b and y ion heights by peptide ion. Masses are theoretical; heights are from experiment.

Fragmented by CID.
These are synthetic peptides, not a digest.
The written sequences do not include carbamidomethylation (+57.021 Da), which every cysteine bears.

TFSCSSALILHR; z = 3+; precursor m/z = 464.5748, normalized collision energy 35
```text
(156.5926,1) = y2++
(175.1190,2) = y1+
(213.1346,2) = y3++
(249.1234,16) = b2+
(269.6766,3) = y4++
(312.1779,3) = y2+
(326.2187,2) = y5++
(336.1554,1) = b3+
(361.7372,1) = y6++
(405.2532,1) = y7++
(425.2619,9) = y3+
(448.7693,5) = y8++
(496.1860,1) = b4+
(528.7845,5) = y9++
(538.3460,4) = y4+
(572.3006,100) = y10++
(583.2181,1) = b5+
(609.3028,1) = b11++
(645.8348,5) = y11++
(651.4301,2) = y5+
(670.2501,1) = b6+
(722.4672,1) = y6+
(741.2872,1) = b7+
(809.4992,1) = y7+
(854.3713,1) = b8+
(896.5312,1) = y8+
(967.4553,1) = b9+
```

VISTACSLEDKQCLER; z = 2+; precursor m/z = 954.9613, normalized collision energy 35
```text
(300.1918,1) = b3+
(304.1616,3) = y2+
(401.2395,7) = b4+
(417.2456,8) = y3+
(472.2766,5) = b5+
(539.2533,7) = y8++
(577.2762,17) = y4+
(595.7953,4) = y9++
(602.7975,9) = b11++
(632.3073,9) = b6+
(639.3113,7) = y10++
(705.3348,36) = y5+
(719.3267,35) = y11++
(719.3392,35) = b7+
(754.8452,16) = y12++
(803.3842,16) = b14++
(805.3691,32) = y13++
(832.4233,11) = b8+
(833.4298,100) = y6+
(848.8851,77) = y14++
(905.4271,24) = y15++
(948.4567,12) = y7+
(961.4659,1) = b9+
(1076.4928,11) = b10+
(1077.4994,45) = y8+
(1190.5834,16) = y9+
(1204.5878,8) = b11+
(1277.6155,42) = y10+
(1332.6464,20) = b12+
(1437.6461,29) = y11+
(1492.6770,3) = b13+
(1508.6832,8) = y12+
(1605.7611,4) = b14+
(1609.7308,1) = y13+
(1696.7629,9) = y14+
(1734.8037,10) = b15+
```

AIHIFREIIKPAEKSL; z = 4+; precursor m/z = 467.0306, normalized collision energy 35
```text
(132.1019,1) = y1+
(174.1181,1) = y3++
(185.1284,2) = b2+
(218.1394,1) = b4++
(219.1339,2) = y2+
(238.6394,1) = y4++
(258.1570,1) = y7+++
(274.1579,1) = y5++
(289.8327,1) = b7+++
(295.8517,1) = y8+++
(322.6843,16) = y6++
(327.5274,1) = b8+++
(347.2289,1) = y3+
(365.2221,1) = b9+++
(369.7241,2) = b6++
(376.5605,1) = y10+++
(386.7318,1) = y7++
(407.9204,1) = b10+++
(428.5942,1) = y11+++
(434.2454,2) = b7++
(435.2714,3) = b4+
(440.2713,2) = b11+++
(443.2738,2) = y8++
(476.2715,2) = y4+
(477.6170,7) = y12+++
(490.7874,3) = b8++
(499.8159,1) = y9++
(506.9646,1) = b13+++
(515.3117,27) = y13+++
(547.3086,6) = y5+
(547.3295,6) = b9++
(549.6629,11) = b14+++
(560.9980,100) = y14+++
(564.3372,2) = y10++
(578.6735,6) = b15+++
(582.3398,1) = b5+
(598.6927,2) = y15+++
(611.3770,3) = b10++
(642.3877,1) = y11++
(644.3614,7) = y6+
(695.4219,1) = b12++
(715.9219,3) = y12++
(738.4410,1) = b6+
(759.9432,1) = b13++
(772.4564,3) = y7+
(772.4639,3) = y13++
(823.9907,1) = b14++
(867.4835,1) = b7+
(867.5067,1) = b15++
(885.5404,1) = y8+
(980.5676,1) = b8+
(1093.6517,1) = b9+
(1127.6670,1) = y10+
(1221.7466,1) = b10+
```

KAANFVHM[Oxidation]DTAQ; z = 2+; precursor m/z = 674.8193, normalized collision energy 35
```text
(200.1394,1) = b2+
(218.1135,9) = y2+
(271.1765,2) = b3+
(316.1818,2) = b6++
(319.1612,3) = y3+
(385.2194,2) = b4+
(409.1791,1) = y7++
(434.1881,5) = y4+
(458.2289,4) = b8++
(515.7424,17) = b9++
(532.2878,7) = b5+
(539.7347,4) = y9++
(566.2662,30) = b10++
(581.2236,11) = y5+
(601.7848,100) = b11++
(610.7719,11) = y11++
(631.3562,37) = b6+
(718.2825,45) = y6+
(768.4152,27) = b7+
(817.3509,14) = y7+
(915.4506,9) = b8+
(964.4193,6) = y8+
(1030.4774,15) = b9+
(1078.4623,8) = y9+
(1131.5251,21) = b10+
(1149.4994,8) = y10+
(1202.5623,37) = b11+
(1220.5365,10) = y11+
```

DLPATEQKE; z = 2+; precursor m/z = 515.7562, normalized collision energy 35
```text
(148.0604,1) = y1+
(229.1183,5) = b2+
(267.1319,1) = y4++
(276.1554,1) = y2+
(317.6558,1) = y5++
(326.1711,1) = b3+
(353.1743,1) = y6++
(397.2082,1) = b4+
(401.7007,100) = y7++
(404.2140,2) = y3+
(442.2296,3) = b8++
(458.2427,2) = y8++
(498.2558,6) = b5+
(533.2566,2) = y4+
(627.2985,1) = b6+
(634.3043,4) = y5+
(705.3414,2) = y6+
(755.3570,2) = b7+
(802.3941,22) = y7+
(883.4520,4) = b8+
(915.4782,1) = y8+
```

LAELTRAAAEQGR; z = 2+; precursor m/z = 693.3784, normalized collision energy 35
```text
(232.1404,2) = y2+
(314.1711,11) = b3+
(316.1616,1) = y6++
(360.1990,50) = y3+
(378.2242,1) = b7++
(427.2551,3) = b4+
(429.7307,3) = y8++
(449.2613,1) = b9++
(480.2545,5) = y9++
(489.2416,11) = y4+
(528.3028,8) = b5+
(536.7965,100) = y10++
(560.2787,25) = y5+
(601.3178,8) = y11++
(606.3226,2) = b12++
(631.3158,35) = y6+
(636.8364,8) = y12++
(684.4039,36) = b6+
(702.3529,56) = y7+
(755.4410,7) = b7+
(826.4781,20) = b8+
(858.4540,1) = y8+
(897.5153,24) = b9+
(959.5017,1) = y9+
(1026.5579,91) = b10+
(1072.5858,1) = y10+
(1154.6165,13) = b11+
(1201.6284,1) = y11+
(1211.6378,18) = b12+
(1272.6655,1) = y12+
```

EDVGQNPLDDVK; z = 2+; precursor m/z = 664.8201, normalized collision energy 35
```text
(245.0768,7) = b2+
(246.1812,10) = y2+
(343.6896,7) = y6++
(344.1452,7) = b3+
(361.2082,15) = y3+
(401.1667,2) = b4+
(464.7404,3) = y8++
(476.2351,22) = y4+
(493.2511,30) = y9++
(529.2253,14) = b5+
(542.7853,56) = y10++
(589.3192,4) = y5+
(600.2988,1) = y11++
(643.2682,14) = b6+
(686.3719,100) = y6+
(740.3210,1) = b7+
(800.4149,97) = y7+
(853.4050,6) = b8+
(928.4734,11) = y8+
(968.4319,14) = b9+
(985.4949,59) = y9+
(1083.4589,12) = b10+
(1084.5634,10) = y10+
(1182.5273,10) = b11+
```

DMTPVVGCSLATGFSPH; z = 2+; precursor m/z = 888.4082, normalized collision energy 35
```text
(253.1295,1) = y2+
(340.1616,10) = y3+
(348.1224,2) = b3+
(415.2138,2) = y8++
(445.1751,2) = b4+
(487.2299,4) = y4+
(544.2435,15) = b5+
(544.2514,15) = y5+
(567.2559,2) = y11++
(643.3120,15) = b6+
(645.2991,16) = y6+
(666.3243,5) = y13++
(700.3334,12) = b7+
(714.8506,100) = y14++
(716.3362,21) = y7+
(765.3745,24) = y15++
(829.4203,19) = y8+
(860.3641,48) = b8+
(916.4523,9) = y9+
(947.3961,4) = b9+
(1060.4802,8) = b10+
(1076.4829,9) = y10+
(1131.5173,15) = b11+
(1133.5044,42) = y11+
(1232.5649,27) = b12+
(1232.5729,27) = y12+
(1289.5864,4) = b13+
(1331.6412,1) = y13+
(1428.6940,9) = y14+
(1436.6549,15) = b14+
(1523.6869,3) = b15+
(1620.7396,4) = b16+
(1660.7822,1) = y16+
```

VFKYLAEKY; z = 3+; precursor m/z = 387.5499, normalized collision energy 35
```text
(182.0812,2) = y1+
(188.1232,1) = b3++
(220.1130,1) = y3++
(247.1441,4) = b2+
(255.6316,3) = y4++
(269.6548,1) = b4++
(310.1761,2) = y2+
(312.1736,19) = y5++
(326.1969,3) = b5++
(361.7154,2) = b6++
(375.2391,1) = b3+
(426.2367,1) = b7++
(439.2187,5) = y3+
(457.7527,37) = y7++
(490.2842,1) = b8++
(510.2558,11) = y4+
(531.2869,100) = y8++
(538.3024,1) = b4+
(623.3399,2) = y5+
(651.3865,1) = b5+
(722.4236,1) = b6+
(786.4033,2) = y6+
(851.4662,1) = b7+
(914.4982,1) = y7+
```

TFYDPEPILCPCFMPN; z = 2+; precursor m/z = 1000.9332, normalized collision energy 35
```text
(361.1540,3) = y3+
(412.1867,2) = b3+
(508.2224,1) = y4+
(527.2136,6) = b4+
(624.2664,1) = b5+
(668.2531,1) = y5+
(753.3090,28) = b6+
(765.3058,51) = y6+
(850.3618,2) = b7+
(925.3365,98) = y7+
(963.4458,35) = b8+
(1038.4205,32) = y8+
(1076.5299,100) = b9+
(1151.5046,1) = y9+
(1236.5605,47) = b10+
(1248.5574,34) = y10+
(1333.6133,1) = b11+
(1474.6527,9) = y12+
(1493.6439,1) = b12+
(1589.6797,7) = y13+
(1640.7124,8) = b13+
(1771.7528,42) = b14+
```

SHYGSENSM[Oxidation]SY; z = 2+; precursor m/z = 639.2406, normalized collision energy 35
```text
(182.0812,4) = y1+
(225.0982,10) = b2+
(269.1132,63) = y2+
(331.1324,2) = b6++
(388.1539,7) = b7++
(388.1616,7) = b3+
(416.1486,14) = y3+
(445.1830,7) = b4+
(503.1806,14) = y4+
(532.2150,9) = b5+
(548.7037,86) = b10++
(595.7245,5) = y10++
(617.2236,25) = y5+
(661.2576,21) = b6+
(746.2662,4) = y6+
(775.3005,35) = b7+
(833.2982,4) = y7+
(862.3326,19) = b8+
(890.3196,6) = y8+
(1009.3680,100) = b9+
(1053.3829,9) = y9+
(1096.4000,20) = b10+
```

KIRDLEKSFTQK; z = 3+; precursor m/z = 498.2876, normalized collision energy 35
```text
(147.1128,6) = y1+
(242.1863,3) = b2+
(257.1608,7) = b4++
(262.1474,2) = y4++
(275.1714,3) = y2+
(305.6634,3) = y5++
(369.7109,35) = y6++
(376.2191,28) = y3+
(378.2242,14) = b6++
(398.2874,26) = b3+
(442.2716,74) = b7++
(485.7876,16) = b8++
(490.7742,98) = y8++
(513.3143,67) = b4+
(523.2875,17) = y4+
(548.2877,1) = y9++
(559.3218,7) = b9++
(610.3195,100) = y5+
(626.3383,20) = y10++
(626.3984,20) = b5+
(673.8750,51) = b11++
(682.8802,69) = y11++
(738.4145,33) = y6+
(755.4410,42) = b6+
(867.4570,8) = y7+
(883.5359,4) = b7+
(970.5680,1) = b8+
(980.5411,3) = y8+
(1095.5681,1) = y9+
(1117.6365,1) = b9+
(1218.6841,2) = b10+
```

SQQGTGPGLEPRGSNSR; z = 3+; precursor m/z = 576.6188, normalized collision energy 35
```text
(175.1190,1) = y1+
(216.0979,11) = b2+
(232.1166,1) = y4++
(262.1510,1) = y2+
(344.1565,4) = b3+
(387.2043,10) = y7++
(401.1779,1) = b4+
(451.7256,7) = y8++
(463.2259,1) = y4+
(502.2256,3) = b5+
(508.2676,1) = y9++
(520.2474,1) = y5+
(536.7783,1) = y10++
(559.2471,15) = b6+
(585.3047,9) = y11++
(604.8046,1) = b12++
(613.8154,18) = y12++
(633.3153,1) = b13++
(656.2998,1) = b7+
(664.3393,8) = y13++
(676.3485,1) = y6+
(692.8500,38) = y14++
(713.3213,1) = b8+
(756.8793,100) = y15++
(773.4012,1) = y7+
(777.3688,1) = b16++
(820.9086,1) = y16++
(826.4053,1) = b9+
(902.4438,1) = y8+
(955.4479,1) = b10+
(1015.5280,1) = y9+
```